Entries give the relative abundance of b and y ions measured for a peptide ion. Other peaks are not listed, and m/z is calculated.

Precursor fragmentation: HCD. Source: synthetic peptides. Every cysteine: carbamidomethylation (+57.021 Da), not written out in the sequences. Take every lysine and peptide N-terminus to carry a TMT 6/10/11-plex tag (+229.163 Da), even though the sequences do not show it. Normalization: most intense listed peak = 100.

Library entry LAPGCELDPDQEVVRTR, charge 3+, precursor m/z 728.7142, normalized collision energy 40
175.119;29 (y1)
276.167;12 (y2)
315.706;10 (y5++)
343.254;62 (b1)
380.227;2 (y6++)
414.291;90 (b2)
432.268;5 (y3)
444.257;70 (y7++)
501.770;6 (y8++)
511.344;3 (b3)
531.336;6 (y4)
550.296;100 (y9++)
568.366;21 (b4)
630.405;7 (y5)
728.396;17 (b5)
759.447;4 (y6)
857.439;25 (b6)
885.926;3 (y15++)
887.506;11 (y7)
970.523;4 (b7)
1002.533;4 (y8)
1085.550;28 (b8)
1099.585;18 (y9)
1297.630;3 (b10)

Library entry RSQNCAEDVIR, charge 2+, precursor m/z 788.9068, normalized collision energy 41
175.119;100 (y1)
288.203;7 (y2)
386.271;14 (b1)
387.271;73 (y3)
438.221;7 (b5++)
502.298;18 (y4)
538.261;22 (b7++)
595.775;94 (b8++)
596.275;39 (y10++)
645.309;8 (b9++)
701.851;12 (b10++)
702.378;6 (y6)
862.409;5 (y7)
976.452;6 (y8)
1075.515;10 (b7)
1190.542;63 (b8)
1191.542;46 (y10)
1289.611;8 (b9)

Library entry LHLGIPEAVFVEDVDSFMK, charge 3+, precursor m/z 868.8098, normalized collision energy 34
325.713;6 (b4++)
343.254;2 (b1)
376.276;29 (y1)
382.255;12 (b5++)
430.781;1 (b6++)
480.313;8 (b2)
495.303;29 (b7++)
507.316;35 (y2)
530.821;100 (b8++)
580.355;69 (b9++)
593.397;7 (b3)
650.419;21 (b4)
653.890;26 (b10++)
654.385;34 (y3)
703.424;7 (b11++)
741.417;31 (y4)
763.503;75 (b5)
767.945;4 (b12++)
825.459;18 (b13++)
856.444;42 (y5)
874.993;1 (b14++)
932.506;4 (b15++)
955.512;12 (y6)
989.598;4 (b7)
1060.635;10 (b8)
1070.539;15 (y7)
1159.704;14 (b9)
1199.582;22 (y8)
1298.650;10 (y9)
1306.772;5 (b10)
1445.718;8 (y10)

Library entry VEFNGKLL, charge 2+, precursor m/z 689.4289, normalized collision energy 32
329.239;49 (b1)
458.281;62 (b2)
567.340;78 (b6++)
605.350;15 (b3)
623.882;100 (b7++)
659.465;18 (y4)
719.393;18 (b4)
773.508;13 (y5)
776.414;5 (b5)
920.577;38 (y6)
1049.619;55 (y7)

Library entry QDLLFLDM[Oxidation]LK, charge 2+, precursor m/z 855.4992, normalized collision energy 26
358.229;35 (b1)
376.276;43 (y1)
473.256;100 (b2)
489.360;14 (y2)
586.340;39 (b3)
636.395;66 (y3)
699.424;53 (b4)
751.422;19 (y4)
846.492;64 (b5)
864.506;15 (y5)
959.576;15 (b6)
1011.575;18 (y6)
1074.603;43 (b7)
1124.659;9 (y7)
1221.639;3 (b8)
1237.743;16 (y8)
1334.723;6 (b9)
1352.770;8 (y9)

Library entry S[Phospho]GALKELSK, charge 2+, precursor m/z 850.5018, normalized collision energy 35
376.276;49 (y1)
397.169;19 (b1)
463.308;56 (y2)
525.227;7 (b3)
531.850;15 (y5++)
576.392;49 (y3)
588.392;25 (y6++)
623.910;10 (y7++)
652.421;100 (y8++)
705.434;39 (y4)
1062.692;24 (y5)
1175.776;15 (y6)
1246.813;10 (y7)
1303.835;17 (y8)

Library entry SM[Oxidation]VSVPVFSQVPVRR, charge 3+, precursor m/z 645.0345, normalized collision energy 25
175.119;66 (y1)
264.174;19 (y4++)
313.708;11 (y5++)
317.202;13 (b1)
377.738;6 (y6++)
421.254;13 (y7++)
494.788;17 (y8++)
527.341;63 (y4)
592.849;39 (y10++)
626.410;16 (y5)
642.383;9 (y11++)
650.338;10 (b4)
685.899;8 (y12++)
735.433;19 (y13++)
749.406;100 (b5)
808.951;13 (y14++)
841.500;10 (y7)
879.992;72 (b14++)
945.528;38 (b7)
988.569;9 (y8)
1406.755;11 (b11)

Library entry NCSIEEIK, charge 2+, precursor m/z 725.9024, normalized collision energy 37
344.213;58 (b1)
376.276;100 (y1)
489.360;58 (y2)
504.244;36 (b2)
591.276;57 (b3)
618.402;46 (y3)
704.360;41 (b4)
747.445;48 (y4)
833.402;58 (b5)
860.529;21 (y5)
947.561;27 (y6)
962.445;92 (b6)
1075.529;36 (b7)
1107.592;23 (y7)

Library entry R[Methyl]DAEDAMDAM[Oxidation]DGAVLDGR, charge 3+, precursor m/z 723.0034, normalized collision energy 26
232.140;65 (y2)
258.161;14 (b2++)
347.167;8 (y3)
415.714;78 (b5++)
451.232;13 (b6++)
460.251;17 (y4)
510.743;8 (y10++)
516.753;26 (b7++)
559.320;15 (y5)
574.266;100 (b8++)
609.785;46 (b9++)
630.357;12 (y6)
683.302;41 (b10++)
687.378;44 (y7)
740.816;59 (b11++)
769.327;9 (b12++)
802.405;32 (y8)
804.845;29 (b13++)
854.379;12 (b14++)
910.921;14 (b15++)
949.441;11 (y9)
968.435;50 (b16++)
1020.478;20 (y10)
1135.505;9 (y11)
1147.525;7 (b8)
1337.582;12 (y13)

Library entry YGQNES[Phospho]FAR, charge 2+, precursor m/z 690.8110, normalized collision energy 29
175.119;82 (y1)
246.156;21 (y2)
393.224;100 (y3)
450.255;11 (b2)
560.223;12 (y4)
578.314;17 (b3)
692.357;24 (b4)
821.399;33 (b5)
988.397;8 (b6)
1206.503;10 (b8)

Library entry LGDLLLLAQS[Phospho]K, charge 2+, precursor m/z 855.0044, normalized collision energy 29
343.254;27 (b1)
376.276;71 (y1)
400.276;9 (b2)
515.303;100 (b3)
543.274;7 (y2)
628.387;27 (b4)
741.471;51 (b5)
742.370;20 (y4)
967.639;44 (b7)
1038.676;27 (b8)
1166.735;15 (b9)
1194.706;15 (y8)